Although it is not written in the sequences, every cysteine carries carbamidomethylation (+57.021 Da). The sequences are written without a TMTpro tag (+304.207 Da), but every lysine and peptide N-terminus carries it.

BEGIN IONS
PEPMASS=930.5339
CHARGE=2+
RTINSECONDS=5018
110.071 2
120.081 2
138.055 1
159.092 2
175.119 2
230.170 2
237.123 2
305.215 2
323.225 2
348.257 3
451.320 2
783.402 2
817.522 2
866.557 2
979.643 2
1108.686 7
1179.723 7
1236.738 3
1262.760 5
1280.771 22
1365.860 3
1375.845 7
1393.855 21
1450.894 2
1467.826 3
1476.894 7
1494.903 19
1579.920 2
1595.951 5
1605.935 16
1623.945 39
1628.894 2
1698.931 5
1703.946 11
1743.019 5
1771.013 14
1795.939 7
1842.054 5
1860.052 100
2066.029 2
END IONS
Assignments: 1860.052 [precursor+], 1623.945 [b(9)+], 1280.771 [b(6)+], 1393.855 [b(7)+], 1494.903 [b(8)+], 1605.935 [b(9)-H2O+], 1771.013 [b(10)+], 1375.845 [b(7)-H2O+], 1476.894 [b(8)-H2O+], 1179.723 [b(5)+], 1108.686 [b(4)+], 1595.951 [a(9)+], 1743.019 [a(10)+], 1262.760 [b(6)-H2O+], 1365.860 [a(7)+], 120.081 [immonium F], 979.643 [b(3)+], 237.123 [y(2)+], 305.215 [intact tag], 866.557 [b(2)+]
What it could be:
  EKLEATITEFA, 99%
Mods: only the fixed ones; Chemical formula: C72[13C]14H140N14[15N]4O26; Monoisotopic mass: 1859.0537 Da; Explained intensity: 82%; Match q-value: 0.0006; Measured neutral mass: 1859.053 Da; Order not fixed by the main ion series: E1-K2

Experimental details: organism=Rattus norvegicus. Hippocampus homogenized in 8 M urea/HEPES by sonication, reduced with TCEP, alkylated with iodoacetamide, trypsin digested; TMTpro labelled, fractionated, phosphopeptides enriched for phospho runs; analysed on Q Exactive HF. Sample conditions: material: hippocampus; time: young adult (8 weeks old at start); tmt mix: ethanol gavage and water gavage rats; fraction: 24. Digestion: trypsin. MS used: Q Exactive HF.